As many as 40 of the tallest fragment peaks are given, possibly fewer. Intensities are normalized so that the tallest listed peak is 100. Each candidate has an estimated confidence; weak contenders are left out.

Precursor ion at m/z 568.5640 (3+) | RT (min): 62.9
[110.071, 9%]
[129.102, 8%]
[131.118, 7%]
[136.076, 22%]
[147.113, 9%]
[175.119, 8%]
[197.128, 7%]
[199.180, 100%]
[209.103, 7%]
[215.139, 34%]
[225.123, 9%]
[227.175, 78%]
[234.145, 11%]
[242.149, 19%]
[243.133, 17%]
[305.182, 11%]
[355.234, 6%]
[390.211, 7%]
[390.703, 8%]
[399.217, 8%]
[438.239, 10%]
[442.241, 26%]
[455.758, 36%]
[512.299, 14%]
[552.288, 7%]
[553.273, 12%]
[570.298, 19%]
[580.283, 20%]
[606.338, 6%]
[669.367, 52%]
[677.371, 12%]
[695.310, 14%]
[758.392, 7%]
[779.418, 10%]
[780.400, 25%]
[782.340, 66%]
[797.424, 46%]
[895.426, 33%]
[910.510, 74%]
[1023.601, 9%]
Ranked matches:
1. YENGC(+57.02)AYFHEEER (possible, 60%)
2. something else (possible, 40%)
Precursor neutral mass: 1702.670 Da
Peaks accounted for: y(1) at 175.12; immonium H at 110.07; immonium Y at 136.08

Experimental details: The sample was sourced from Mus musculus. Digestion protease: trypsin. The peptide ions were fragmented by HCD; the mass spectrometer was Orbitrap Exploris 480.